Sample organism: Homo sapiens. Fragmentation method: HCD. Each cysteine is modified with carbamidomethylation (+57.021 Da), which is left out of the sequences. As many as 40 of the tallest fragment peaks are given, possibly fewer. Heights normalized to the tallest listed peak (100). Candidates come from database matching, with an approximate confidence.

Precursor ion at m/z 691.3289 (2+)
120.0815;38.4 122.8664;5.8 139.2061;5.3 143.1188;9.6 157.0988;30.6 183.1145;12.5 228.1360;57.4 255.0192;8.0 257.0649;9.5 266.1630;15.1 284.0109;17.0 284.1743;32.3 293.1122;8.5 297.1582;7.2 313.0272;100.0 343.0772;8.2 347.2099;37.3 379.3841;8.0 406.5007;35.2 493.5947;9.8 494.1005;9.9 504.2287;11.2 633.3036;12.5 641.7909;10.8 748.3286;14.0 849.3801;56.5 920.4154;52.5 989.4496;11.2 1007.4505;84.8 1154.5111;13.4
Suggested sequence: VGAFSATDSFDHK, probability 99%
Monoisotopic mass: 1380.6310 Da
Bond coverage: 9 of 12
Taxon: Homo sapiens
Precursor neutral mass: 1380.643 Da
Fragment annotation: 120.08 (immonium F), 157.10 (b2), 228.14 (b3), 266.16 (y2-18), 284.17 (y2), 504.23 (y9(2+)), 633.30 (y5), 641.79 (y12(2+)), 748.33 (y6), 849.38 (y7), 920.42 (y8), 989.45 (y9-18), 1007.45 (y9), 1154.51 (y10)